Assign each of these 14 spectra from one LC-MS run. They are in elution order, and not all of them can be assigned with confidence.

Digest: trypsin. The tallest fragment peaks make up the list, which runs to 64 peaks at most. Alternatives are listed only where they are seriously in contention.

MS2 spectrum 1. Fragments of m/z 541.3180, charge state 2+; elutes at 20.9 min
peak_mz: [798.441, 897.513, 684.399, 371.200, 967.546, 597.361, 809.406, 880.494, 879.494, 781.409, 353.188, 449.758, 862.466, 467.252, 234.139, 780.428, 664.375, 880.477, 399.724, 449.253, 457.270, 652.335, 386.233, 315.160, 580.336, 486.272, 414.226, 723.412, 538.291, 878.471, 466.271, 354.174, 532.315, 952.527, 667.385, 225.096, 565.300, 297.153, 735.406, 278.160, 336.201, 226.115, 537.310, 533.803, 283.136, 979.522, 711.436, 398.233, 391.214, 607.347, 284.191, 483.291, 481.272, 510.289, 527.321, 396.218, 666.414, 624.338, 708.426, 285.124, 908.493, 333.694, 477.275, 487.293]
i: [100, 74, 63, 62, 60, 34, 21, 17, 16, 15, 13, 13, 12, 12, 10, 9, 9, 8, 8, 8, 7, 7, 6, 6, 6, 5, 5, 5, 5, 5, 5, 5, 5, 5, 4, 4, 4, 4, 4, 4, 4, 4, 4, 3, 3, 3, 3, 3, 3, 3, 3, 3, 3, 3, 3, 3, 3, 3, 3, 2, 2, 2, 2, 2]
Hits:
* LAVNSIIHSK | 0.99
Calculated mass: 1080.6291 Da | Cleavages seen: 6 of 9 | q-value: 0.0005
Peak annotations: y7 at 798.441 | y8 at 897.513 | y6 at 684.399 | y3 at 371.200 | y5 at 597.361 | y8-NH3 at 880.494 | y8-H2O at 879.494 | y7-NH3 at 781.409 | y3-H2O at 353.188 | b5-H2O at 467.252 | y2 at 234.139 | y7-H2O at 780.428 | y7^2+ at 399.724 | y8^2+ at 449.253 | b6-H2O at 580.336 | y4-H2O at 466.271 | y3-NH3 at 354.174 | precursor-H2O^2+ at 532.315 | y6-NH3 at 667.385 | int. HS at 225.096 | b7 at 711.436 | b4 at 398.233 | y7-NH3^2+ at 391.214 | b3 at 284.191 | y6-H2O^2+ at 333.694

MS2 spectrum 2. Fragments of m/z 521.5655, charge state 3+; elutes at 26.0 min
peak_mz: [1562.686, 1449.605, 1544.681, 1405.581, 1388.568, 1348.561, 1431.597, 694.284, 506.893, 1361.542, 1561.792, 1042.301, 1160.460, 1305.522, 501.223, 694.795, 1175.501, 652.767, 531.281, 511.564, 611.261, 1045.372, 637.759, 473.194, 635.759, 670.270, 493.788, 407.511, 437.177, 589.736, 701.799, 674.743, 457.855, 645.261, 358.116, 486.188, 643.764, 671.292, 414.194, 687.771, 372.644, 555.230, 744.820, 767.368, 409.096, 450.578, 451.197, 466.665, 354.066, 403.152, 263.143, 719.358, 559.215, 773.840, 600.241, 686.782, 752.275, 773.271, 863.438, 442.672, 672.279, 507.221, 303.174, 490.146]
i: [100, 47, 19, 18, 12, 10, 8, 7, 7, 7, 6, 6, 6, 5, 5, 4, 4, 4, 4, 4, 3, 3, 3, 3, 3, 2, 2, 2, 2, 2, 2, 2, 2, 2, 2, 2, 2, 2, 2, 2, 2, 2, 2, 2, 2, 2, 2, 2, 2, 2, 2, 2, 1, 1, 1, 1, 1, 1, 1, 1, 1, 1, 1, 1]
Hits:
* ITEIYEGTSEVQR and a calcium ion in place of two protons (+37.947 Da), position not fixed by the fragments | 0.90
Peak annotations: precursor at 1562.686 | y12 at 1449.605 | b12 at 1388.568 | y11 at 1348.561 | y12-H2O at 1431.597 | y4 at 531.281 | y6 at 719.358 | y2 at 303.174

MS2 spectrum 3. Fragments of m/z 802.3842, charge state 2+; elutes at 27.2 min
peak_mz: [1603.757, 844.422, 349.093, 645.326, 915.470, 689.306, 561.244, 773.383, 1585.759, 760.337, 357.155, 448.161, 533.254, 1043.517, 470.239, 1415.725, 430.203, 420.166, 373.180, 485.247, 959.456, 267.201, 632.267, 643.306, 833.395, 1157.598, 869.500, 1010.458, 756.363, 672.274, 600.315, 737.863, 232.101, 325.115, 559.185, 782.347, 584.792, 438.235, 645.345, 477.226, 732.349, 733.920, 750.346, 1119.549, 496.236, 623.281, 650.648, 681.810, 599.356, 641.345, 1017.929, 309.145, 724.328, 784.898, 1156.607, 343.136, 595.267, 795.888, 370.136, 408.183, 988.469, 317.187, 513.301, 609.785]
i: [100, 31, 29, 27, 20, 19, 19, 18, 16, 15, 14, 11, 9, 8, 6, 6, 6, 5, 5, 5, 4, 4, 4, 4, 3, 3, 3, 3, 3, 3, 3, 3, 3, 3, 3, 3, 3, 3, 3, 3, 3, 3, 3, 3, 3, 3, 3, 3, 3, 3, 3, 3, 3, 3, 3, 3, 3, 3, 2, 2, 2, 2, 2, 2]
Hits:
* MGC[Carbamidomethyl]VIQAAQGQ[Deamidated]NVAR | 0.60
* MGC[Carbamidomethyl]VIQAAQGQN[Deamidated]VAR | 0.35
The fragments leave the site open.
Peak annotations (best match): precursor at 1603.757 | y8 at 844.422 | b3 at 349.093 | y6 at 645.326 | y9 at 915.470 | b6 at 689.306 | b5 at 561.244 | y7 at 773.383 | b7 at 760.337 | b4 at 448.161 | a5 at 533.254 | y10 at 1043.517 | y13 at 1415.725 | b9 at 959.456 | y7-NH3 at 756.363 | b6-NH3 at 672.274 | a7 at 732.349 | y11 at 1156.607

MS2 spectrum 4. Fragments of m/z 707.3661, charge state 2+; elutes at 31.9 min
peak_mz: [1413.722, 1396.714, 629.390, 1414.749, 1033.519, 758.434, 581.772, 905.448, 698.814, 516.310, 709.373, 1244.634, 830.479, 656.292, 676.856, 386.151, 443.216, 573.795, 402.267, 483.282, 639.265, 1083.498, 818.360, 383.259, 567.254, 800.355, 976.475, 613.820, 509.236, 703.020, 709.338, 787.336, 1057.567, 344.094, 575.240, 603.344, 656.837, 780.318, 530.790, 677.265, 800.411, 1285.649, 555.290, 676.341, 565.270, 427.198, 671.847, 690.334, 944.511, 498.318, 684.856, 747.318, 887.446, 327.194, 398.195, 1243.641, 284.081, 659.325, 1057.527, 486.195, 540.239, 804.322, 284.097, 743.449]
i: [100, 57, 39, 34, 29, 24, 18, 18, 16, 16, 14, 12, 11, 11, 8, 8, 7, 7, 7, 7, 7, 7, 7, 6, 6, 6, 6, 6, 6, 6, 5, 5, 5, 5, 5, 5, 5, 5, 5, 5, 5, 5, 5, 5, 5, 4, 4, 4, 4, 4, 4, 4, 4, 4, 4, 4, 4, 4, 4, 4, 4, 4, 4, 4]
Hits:
* [Carbamidomethyl]-LGENNAELNALAK | 0.55
* LGE[Carbamidomethyl]NNAELNALAK | 0.10
The fragments leave the site open.
Peak annotations (best match): precursor at 1413.722 | y6 at 629.390 | y7 at 758.434 | y5 at 516.310 | b6 at 656.292 | y4 at 402.267 | b6-NH3 at 639.265 | b10 at 1083.498 | b5-H2O at 567.254 | y10 at 1057.567

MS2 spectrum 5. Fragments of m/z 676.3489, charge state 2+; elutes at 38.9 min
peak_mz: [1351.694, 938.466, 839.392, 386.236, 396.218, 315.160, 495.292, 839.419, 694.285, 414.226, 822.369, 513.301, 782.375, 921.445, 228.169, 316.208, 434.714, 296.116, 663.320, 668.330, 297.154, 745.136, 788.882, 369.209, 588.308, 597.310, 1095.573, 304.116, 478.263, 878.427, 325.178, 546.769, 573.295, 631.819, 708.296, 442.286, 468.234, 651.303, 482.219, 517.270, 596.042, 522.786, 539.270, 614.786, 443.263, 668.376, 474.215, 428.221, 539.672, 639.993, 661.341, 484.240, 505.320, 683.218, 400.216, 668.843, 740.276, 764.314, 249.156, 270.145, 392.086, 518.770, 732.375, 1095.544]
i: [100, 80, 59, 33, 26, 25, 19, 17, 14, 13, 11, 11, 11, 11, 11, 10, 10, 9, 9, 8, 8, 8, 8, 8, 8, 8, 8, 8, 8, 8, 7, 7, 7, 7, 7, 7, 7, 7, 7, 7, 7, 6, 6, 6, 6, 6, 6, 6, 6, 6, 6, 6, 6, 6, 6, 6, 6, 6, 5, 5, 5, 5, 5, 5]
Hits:
* ASVGVVGNGDHNLI | 0.90
Calculated mass: 1350.6892 Da | Cleavages seen: 6 of 13 | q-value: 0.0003
Peak annotations: y9 at 938.466 | y8 at 839.392 | a5 at 386.236 | b5-H2O at 396.218 | b4 at 315.160 | b6-H2O at 495.292 | b5 at 414.226 | y8-NH3 at 822.369 | b6 at 513.301 | y7 at 782.375 | y9-NH3 at 921.445 | y6 at 668.330 | b4-H2O at 297.154 | y12-H2O^2+ at 588.308 | y12^2+ at 597.310 | y13-H2O^2+ at 631.819 | y6-NH3 at 651.303 | y11-NH3^2+ at 539.270

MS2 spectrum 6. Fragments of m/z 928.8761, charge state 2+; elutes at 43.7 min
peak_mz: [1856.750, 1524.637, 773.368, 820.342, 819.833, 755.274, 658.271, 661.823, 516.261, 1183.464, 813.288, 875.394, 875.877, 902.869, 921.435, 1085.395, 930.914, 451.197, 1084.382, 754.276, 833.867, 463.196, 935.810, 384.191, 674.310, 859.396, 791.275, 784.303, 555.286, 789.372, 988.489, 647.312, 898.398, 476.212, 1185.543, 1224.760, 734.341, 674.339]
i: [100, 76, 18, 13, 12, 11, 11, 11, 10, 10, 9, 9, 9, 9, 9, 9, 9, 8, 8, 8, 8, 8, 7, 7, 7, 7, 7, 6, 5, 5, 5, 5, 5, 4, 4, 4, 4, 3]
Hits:
* SMNPIMVDGTGMC[Carbamidomethyl]GAC[Carbamidomethyl]R | 0.75
Peak annotations: precursor at 1856.750 | y14 at 1524.637 | b7 at 773.368 | y15^2+ 13C at 820.342 | y15^2+ at 819.833 | y11 at 1183.464 | y10 13C at 1085.395 | y10 at 1084.382 | y6 at 754.276 | b6 at 674.310

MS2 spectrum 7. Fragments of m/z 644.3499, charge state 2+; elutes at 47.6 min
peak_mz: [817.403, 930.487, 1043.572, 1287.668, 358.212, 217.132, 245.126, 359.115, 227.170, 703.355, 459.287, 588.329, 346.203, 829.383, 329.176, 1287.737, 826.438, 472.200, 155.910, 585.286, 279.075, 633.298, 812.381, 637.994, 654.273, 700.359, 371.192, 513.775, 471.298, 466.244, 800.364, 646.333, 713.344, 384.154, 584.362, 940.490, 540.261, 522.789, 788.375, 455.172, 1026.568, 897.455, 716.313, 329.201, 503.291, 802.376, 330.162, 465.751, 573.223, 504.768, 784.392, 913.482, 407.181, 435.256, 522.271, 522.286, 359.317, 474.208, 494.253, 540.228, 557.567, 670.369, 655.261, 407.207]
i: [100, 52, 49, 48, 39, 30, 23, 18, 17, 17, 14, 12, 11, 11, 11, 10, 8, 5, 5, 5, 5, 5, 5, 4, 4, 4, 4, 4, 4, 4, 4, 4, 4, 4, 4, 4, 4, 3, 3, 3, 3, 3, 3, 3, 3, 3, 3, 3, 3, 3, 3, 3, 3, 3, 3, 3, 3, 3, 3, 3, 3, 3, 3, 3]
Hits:
* MILINDELQAK | 0.99
Calculated mass: 1286.6904 Da | Cleavages seen: 7 of 10 | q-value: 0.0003
Peak annotations: y7 at 817.403 | y8 at 930.487 | y9 at 1043.572 | b3 at 358.212 | a2 at 217.132 | b2 at 245.126 | int. NDE at 359.115 | y6 at 703.355 | y4 at 459.287 | y5 at 588.329 | y3 at 346.203 | y3-NH3 at 329.176 | int. INDE at 472.200 | b7-NH3 at 812.381 | b6 at 700.359 | int. ELQ at 371.192 | y9-NH3^2+ at 513.775 | b4 at 471.298 | y7-NH3 at 800.364 | y9^2+ 13C at 522.789 | y8^2+ at 465.751 | y9^2+ at 522.286

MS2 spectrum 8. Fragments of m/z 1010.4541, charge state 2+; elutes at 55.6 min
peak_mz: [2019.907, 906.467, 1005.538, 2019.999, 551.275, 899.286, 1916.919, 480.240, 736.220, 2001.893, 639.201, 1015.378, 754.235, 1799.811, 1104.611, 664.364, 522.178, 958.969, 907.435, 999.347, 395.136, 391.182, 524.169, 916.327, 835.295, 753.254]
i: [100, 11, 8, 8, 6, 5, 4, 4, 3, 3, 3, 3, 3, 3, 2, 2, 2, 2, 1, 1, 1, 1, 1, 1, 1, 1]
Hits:
* [Carbamyl]-YGMEDNYVVGANIAGFEK | 0.80
Peak annotations: precursor at 2019.907 | y9 at 906.467 | y10 at 1005.538 | y5 at 551.275 | b7-NH3 at 899.286 | y4 at 480.240 | b6-NH3 at 736.220 | b5 at 639.201 | b8 at 1015.378 | y11 at 1104.611 | y6 at 664.364 | int. EDNY at 522.178 | y17^2+ at 907.435 | b3 at 395.136 | b7 at 916.327 | b6 at 753.254

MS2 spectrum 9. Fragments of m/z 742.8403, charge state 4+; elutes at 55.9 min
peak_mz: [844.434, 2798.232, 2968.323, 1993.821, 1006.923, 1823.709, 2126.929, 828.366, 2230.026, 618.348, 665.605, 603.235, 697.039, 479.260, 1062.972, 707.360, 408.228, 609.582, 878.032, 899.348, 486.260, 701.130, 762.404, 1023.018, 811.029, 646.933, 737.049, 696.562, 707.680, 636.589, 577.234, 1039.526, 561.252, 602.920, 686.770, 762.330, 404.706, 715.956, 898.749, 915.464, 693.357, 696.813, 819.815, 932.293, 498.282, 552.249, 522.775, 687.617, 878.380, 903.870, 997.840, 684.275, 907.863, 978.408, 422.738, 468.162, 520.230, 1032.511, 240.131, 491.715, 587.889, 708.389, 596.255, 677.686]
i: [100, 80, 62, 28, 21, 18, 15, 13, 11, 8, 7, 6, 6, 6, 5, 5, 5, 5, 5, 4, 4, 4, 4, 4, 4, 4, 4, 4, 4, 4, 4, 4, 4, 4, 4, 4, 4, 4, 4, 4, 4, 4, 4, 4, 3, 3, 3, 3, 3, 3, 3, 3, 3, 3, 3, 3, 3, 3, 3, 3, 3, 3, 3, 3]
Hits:
* GLPAFGIYGHDVQEADDTSIPEDVKEK with a calcium ion in place of two protons (+37.947 Da) (unlocalised) | 0.40
Peak annotations: y7 at 844.434 | y25 at 2798.232 | precursor at 2968.323 | b19-H2O at 1993.821 | b17 at 1823.709 | y22^3+ at 828.366 | y5 at 618.348 | y8^2+ at 479.260 | b20^2+ at 1062.972 | b5 at 486.260 | y9^2+ at 522.775 | b17-NH3^2+ at 903.870 | y17^2+ at 978.408

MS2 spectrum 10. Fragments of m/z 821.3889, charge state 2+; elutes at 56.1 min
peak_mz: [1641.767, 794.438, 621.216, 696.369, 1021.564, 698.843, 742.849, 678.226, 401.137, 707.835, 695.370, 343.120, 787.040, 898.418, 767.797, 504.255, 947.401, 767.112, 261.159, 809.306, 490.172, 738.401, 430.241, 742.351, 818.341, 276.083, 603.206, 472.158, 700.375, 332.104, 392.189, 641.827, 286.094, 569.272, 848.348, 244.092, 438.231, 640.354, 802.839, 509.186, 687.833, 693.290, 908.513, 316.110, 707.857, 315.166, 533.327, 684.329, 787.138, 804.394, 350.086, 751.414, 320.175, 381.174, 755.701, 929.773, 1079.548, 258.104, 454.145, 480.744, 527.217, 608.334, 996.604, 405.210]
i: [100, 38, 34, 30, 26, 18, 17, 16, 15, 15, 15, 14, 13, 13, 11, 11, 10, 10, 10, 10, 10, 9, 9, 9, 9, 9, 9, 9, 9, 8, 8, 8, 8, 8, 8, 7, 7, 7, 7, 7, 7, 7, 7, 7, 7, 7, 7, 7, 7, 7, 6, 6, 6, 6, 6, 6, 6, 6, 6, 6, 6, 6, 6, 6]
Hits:
* GTSDQ[Deamidated]MGGIVSAVYGAK | 0.98
Calculated mass: 1640.7716 Da | Cleavages seen: 9 of 16 | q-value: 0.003
Peak annotations: precursor at 1641.767 | y8 at 794.438 | b6 at 621.216 | y11 at 1021.564 | y14^2+ at 698.843 | b7 at 678.226 | y7 at 695.370 | b4-H2O at 343.120 | b10 at 947.401 | b5 at 490.172 | y15^2+ at 742.351 | b6-H2O at 603.206 | b5-H2O at 472.158 | int. SDQ[Deamidated] at 332.104 | b9 at 848.348 | y4 at 438.231 | y6 at 608.334

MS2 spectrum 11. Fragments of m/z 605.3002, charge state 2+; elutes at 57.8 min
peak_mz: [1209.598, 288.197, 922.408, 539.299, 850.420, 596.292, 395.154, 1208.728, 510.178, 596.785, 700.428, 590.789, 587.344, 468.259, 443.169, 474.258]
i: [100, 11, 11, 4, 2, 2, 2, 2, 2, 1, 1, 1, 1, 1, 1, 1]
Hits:
* GVSEDILADLR with a sodium ion in place of a proton (+21.982 Da); the site is not settled | 0.40
Peak annotations: precursor at 1209.598 | y2 at 288.197 | b9 at 922.408 | precursor-H2O^2+ at 596.292 | b4 at 395.154 | b5 at 510.178 | precursor-NH3^2+ at 596.785 | y6 at 700.428 | y5 at 587.344 | y4 at 474.258

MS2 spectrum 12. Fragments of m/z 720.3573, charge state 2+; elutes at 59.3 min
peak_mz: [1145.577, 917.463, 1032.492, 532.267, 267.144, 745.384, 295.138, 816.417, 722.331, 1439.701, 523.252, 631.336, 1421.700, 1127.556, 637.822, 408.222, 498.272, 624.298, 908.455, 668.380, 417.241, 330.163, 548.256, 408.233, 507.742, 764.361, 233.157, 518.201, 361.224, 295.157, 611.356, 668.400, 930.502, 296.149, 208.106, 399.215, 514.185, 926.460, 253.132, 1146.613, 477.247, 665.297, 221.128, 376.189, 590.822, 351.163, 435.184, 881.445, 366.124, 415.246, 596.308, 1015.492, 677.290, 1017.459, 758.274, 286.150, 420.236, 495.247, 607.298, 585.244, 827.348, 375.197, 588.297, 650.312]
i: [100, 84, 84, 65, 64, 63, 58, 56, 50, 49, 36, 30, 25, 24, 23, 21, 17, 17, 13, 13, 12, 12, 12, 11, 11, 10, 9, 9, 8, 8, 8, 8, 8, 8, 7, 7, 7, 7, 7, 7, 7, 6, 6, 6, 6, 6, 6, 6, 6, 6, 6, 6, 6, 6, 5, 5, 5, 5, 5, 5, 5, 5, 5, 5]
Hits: no reliable match

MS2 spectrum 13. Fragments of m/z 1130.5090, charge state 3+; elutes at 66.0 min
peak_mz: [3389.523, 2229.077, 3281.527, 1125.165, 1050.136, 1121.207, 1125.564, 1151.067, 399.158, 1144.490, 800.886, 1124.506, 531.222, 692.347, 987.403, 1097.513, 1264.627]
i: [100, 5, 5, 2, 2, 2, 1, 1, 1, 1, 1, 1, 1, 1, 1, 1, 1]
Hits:
* [Carbamyl]-ELMNGC[Carbamidomethyl]DNLAPEFSEEAIGHNALAAGFQGQR | 0.35
Peak annotations: precursor at 3389.523 | y21 at 2229.077 | precursor-H2O^3+ at 1124.506 | b4 at 531.222 | y6 at 692.347

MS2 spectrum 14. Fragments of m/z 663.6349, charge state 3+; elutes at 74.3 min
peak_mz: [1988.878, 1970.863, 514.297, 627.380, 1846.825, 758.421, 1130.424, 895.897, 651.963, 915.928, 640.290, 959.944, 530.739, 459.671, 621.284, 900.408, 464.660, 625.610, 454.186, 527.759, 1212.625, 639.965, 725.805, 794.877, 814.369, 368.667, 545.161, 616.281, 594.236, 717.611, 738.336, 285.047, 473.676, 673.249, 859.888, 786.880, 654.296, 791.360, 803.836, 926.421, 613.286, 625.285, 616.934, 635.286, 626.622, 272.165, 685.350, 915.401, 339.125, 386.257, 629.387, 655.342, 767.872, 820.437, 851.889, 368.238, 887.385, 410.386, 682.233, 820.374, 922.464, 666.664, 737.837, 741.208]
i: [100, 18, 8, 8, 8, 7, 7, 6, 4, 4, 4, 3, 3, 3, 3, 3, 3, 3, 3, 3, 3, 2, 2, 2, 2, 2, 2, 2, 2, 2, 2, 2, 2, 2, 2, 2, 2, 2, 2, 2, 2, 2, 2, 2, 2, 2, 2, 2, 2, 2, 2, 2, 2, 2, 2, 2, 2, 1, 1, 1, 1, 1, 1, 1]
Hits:
* AAGSDLEYEVGTMIEIPR and a potassium ion in place of a proton (+37.956 Da), position not fixed by the fragments | 0.40
Peak annotations: y4 at 514.297 | y5 at 627.380 | y16 at 1846.825 | y6 at 758.421 | y16^3+ at 616.281 | y12^2+ 13C at 738.336 | y16-NH3^2+ at 915.401 | y14^2+ at 851.889 | y12^2+ at 737.837